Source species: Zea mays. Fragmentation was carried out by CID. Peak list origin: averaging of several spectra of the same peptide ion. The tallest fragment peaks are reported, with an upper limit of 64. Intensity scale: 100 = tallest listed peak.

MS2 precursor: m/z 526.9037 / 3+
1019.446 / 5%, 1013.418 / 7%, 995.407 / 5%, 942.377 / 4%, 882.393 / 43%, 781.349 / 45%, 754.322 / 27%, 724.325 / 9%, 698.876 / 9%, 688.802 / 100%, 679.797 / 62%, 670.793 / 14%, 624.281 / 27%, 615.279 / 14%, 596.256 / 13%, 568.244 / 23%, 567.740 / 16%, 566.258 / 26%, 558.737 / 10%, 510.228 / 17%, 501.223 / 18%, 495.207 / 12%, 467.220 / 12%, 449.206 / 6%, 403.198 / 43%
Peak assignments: y4 (403.198) | LDHT internal (467.220) | ELDH internal (495.207) | y10-H2O²⁺ (501.223) | y10²⁺ (510.228) | y11-H2O²⁺ (558.737) | y5 (566.258) | y11²⁺ (567.740) | y12-H2O²⁺ (615.279) | y12²⁺ (624.281) | y13-H2O²⁺ (679.797) | y13²⁺ (688.802) | y7 (724.325) | y14²⁺ (754.322) | y8 (781.349) | y9 (882.393) | b10-H2O (995.407) | b10 (1013.418) | y10 (1019.446)
Call: AMELDHTGGTYGGNR - very high, 99%
Modifications: none; Molecular formula: C64H99N21O24S; Theoretical neutral mass: 1577.6893 Da; Explained intensity: 88%